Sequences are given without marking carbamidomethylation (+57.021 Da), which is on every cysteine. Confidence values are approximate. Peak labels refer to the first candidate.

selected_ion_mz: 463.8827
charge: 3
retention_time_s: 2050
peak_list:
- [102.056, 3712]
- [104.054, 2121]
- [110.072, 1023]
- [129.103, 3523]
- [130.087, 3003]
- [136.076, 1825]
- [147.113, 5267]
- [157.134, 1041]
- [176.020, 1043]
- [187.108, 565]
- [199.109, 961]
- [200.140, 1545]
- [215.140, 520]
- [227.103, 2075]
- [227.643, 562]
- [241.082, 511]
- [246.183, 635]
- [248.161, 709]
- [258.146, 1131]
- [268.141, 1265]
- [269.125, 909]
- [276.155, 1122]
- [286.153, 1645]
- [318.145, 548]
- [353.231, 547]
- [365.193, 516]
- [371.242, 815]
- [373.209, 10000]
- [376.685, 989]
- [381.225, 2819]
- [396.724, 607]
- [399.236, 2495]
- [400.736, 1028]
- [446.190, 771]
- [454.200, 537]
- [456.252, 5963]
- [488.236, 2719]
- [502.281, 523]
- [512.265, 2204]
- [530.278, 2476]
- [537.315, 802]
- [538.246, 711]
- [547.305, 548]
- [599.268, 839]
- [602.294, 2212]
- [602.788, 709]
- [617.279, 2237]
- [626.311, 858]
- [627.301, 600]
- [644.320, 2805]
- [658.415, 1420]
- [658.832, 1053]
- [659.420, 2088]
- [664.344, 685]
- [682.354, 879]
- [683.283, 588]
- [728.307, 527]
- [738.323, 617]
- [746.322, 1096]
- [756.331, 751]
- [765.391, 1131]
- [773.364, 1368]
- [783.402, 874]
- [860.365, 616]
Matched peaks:
102.056,a(1)
104.054,immonium M
129.103,y(1)-18
130.087,y(1)-17
147.113,y(1)
187.108,y(3)^2+
199.109,internal-PE-28
227.103,internal-PE
258.146,y(2)-18
268.141,b(2)-18
269.125,b(2)-17
276.155,y(2)
286.153,b(2)
371.242,a(3)
373.209,y(3)
381.225,b(3)-18
399.236,b(3)
488.236,y(4)
502.281,a(4)
512.265,b(4)-18
530.278,b(4)
599.268,y(5)-18
617.279,y(5)
626.311,b(5)-18
644.320,b(5)
728.307,y(6)-18
746.322,y(6)
756.331,b(6)-17
773.364,b(6)
860.365,y(7)
Plausible peptides:
1. ERIMNEEDPEK	99%
Mods: none
Chemical formula: C56H92N16O23S
Calculated monoisotopic mass: 1388.6242 Da
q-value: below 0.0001
Protein match: PAT complex subunit CCDC47 (Ccdc47, Q9D024)
Position in protein: 442-452
Species: Mus musculus

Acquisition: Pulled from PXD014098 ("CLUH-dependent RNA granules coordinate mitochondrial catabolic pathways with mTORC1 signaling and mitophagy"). Biological source: Mus musculus. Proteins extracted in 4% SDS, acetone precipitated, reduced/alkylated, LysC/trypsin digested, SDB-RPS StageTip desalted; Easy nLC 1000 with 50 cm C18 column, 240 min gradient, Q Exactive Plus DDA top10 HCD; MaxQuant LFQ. Sample conditions: material: primary hepatocytes; genotype: liver-specific Cluh knockout. The peptides come from proteins digested with trypsin. Which fragmentation method? HCD.